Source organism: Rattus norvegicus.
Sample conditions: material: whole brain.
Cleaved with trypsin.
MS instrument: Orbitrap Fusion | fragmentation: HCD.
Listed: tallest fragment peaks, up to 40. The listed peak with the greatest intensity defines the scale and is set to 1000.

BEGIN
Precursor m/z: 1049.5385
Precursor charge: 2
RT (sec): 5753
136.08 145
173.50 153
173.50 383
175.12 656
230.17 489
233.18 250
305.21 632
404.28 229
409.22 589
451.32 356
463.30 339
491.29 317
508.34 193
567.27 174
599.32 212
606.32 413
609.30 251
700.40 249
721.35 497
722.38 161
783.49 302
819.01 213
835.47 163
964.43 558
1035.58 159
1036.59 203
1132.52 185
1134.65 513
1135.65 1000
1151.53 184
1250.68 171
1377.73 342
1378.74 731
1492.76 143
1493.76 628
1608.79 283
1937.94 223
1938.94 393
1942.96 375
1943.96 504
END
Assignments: 136.08 = immonium Y, 175.12 = y1+, 305.21 = tag ion, 409.22 = y3+, 463.30 = a1+, 491.29 = b1+, 606.32 = b2+, 609.30 = y5+, 721.35 = b3+, 722.38 = y6+, 835.47 = y7+, 964.43 = b5+, 1035.58 = y9+, 1036.59 = y9+ isotope, 1132.52 = b7-H2O+, 1134.65 = y10+, 1377.73 = y12+, 1492.76 = y13+
Best match: (+304.21)-WDDQDVSLLLAEAYR [firm]
Modifications: a TMTpro tag on the N-terminus
Formula: C88[13C]7H145N21[15N]2O30
Precursor error: -3.8 ppm
Backbone bonds with an ion: 10 of 14
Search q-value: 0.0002
Order not fixed by the main ion series: Q4-D5, S7-L8, A11-E12, A13-Y14